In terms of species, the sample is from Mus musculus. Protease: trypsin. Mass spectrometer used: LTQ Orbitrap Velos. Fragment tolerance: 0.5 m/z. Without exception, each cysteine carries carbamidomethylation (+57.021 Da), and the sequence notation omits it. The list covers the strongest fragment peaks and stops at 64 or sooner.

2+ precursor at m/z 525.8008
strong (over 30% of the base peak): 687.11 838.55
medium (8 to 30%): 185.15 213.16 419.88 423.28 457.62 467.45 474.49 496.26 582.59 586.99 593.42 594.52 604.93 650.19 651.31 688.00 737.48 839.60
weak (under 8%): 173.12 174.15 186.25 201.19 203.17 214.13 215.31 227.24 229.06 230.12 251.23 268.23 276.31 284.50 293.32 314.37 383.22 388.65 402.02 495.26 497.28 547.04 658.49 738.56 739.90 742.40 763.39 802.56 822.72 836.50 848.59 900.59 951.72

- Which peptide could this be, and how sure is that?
  VITSGGITFR, high, 99%

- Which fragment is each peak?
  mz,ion
423.28,y3 +TFR
593.42,y5 +GI
737.48,y7 +SG
838.55,y8 +T
419.88,y8^2
213.16,b2 +VI
314.37,b3 +T
467.45,y9-H2O^2
383.22,b4-H2O
185.15,a2
848.59,a9
738.56,y7+i
839.60,y8+i

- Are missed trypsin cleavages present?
  No, none.

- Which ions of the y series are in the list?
  y3, y5, y7 and y8.

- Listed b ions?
  b2 and b3.

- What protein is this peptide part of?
  Four and a half LIM domains protein 5 (Fhl5, Q9WTX7), residues 169 to 178.